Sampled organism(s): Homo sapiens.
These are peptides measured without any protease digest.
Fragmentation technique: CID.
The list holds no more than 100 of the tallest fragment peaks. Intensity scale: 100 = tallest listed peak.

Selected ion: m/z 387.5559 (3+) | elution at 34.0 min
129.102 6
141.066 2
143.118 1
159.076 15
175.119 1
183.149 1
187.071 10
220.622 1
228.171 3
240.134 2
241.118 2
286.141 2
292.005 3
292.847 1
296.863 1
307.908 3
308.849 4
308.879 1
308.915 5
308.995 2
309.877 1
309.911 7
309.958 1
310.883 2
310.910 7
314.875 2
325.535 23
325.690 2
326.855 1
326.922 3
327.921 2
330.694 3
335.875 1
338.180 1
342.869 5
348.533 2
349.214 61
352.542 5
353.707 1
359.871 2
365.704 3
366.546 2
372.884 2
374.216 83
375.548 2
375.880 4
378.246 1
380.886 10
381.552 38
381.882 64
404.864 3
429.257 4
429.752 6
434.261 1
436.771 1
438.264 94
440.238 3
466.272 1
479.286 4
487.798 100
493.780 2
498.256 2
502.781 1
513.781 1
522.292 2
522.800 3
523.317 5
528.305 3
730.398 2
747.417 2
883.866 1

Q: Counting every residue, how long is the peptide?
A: It has 10 residues.

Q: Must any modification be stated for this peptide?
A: No, none.

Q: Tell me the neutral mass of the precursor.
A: From (m/z − 1.00728) × 3 we get 1159.646 Da.

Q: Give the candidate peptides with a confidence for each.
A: DAVKPGVRYR, probability 99%

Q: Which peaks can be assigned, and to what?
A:
mz,ion
159.076,a2
175.119,y1
187.071,b2
228.171,internal VK
286.141,b3
325.535,y8+++
325.690,y5++
338.180,y2
349.214,y9+++
365.704,y6-NH3++
374.216,y6++
381.552,parent-H2O+++
381.882,parent-NH3+++
429.752,y7-NH3++
438.264,y7++
479.286,y8-NH3++
487.798,y8++
523.317,y9++
730.398,y6-NH3